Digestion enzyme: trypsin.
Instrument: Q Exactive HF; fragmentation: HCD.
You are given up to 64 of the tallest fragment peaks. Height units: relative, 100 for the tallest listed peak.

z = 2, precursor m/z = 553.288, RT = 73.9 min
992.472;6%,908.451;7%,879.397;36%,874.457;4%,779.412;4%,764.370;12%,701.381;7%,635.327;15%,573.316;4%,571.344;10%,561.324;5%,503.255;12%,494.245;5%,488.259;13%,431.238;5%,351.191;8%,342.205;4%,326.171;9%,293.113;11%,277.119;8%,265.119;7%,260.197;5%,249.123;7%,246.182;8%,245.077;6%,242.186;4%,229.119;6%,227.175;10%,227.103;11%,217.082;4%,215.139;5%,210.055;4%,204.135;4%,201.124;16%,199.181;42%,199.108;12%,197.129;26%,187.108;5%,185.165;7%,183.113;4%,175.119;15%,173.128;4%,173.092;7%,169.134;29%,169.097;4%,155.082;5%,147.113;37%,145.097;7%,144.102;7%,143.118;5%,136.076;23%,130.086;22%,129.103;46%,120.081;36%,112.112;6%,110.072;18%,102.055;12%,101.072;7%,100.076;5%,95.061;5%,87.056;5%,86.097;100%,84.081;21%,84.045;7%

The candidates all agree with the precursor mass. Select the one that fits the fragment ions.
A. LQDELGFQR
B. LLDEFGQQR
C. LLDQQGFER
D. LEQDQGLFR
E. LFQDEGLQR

Pick B, LLDEFGQQR. b and y ion matches: 2 for A, 8 for B, 6 for C, 2 for D and 2 for E.

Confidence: 0.99
Annotated peaks: 84.045 [imm E-H2O], 86.097 [imm L/I], 101.072 [imm Q], 102.055 [imm E], 120.081 [imm F], 175.119 [y1], 199.181 [a2], 227.175 [b2], 342.205 [b3], 431.238 [y3], 488.259 [y4], 635.327 [y5], 764.370 [y6], 879.397 [y7]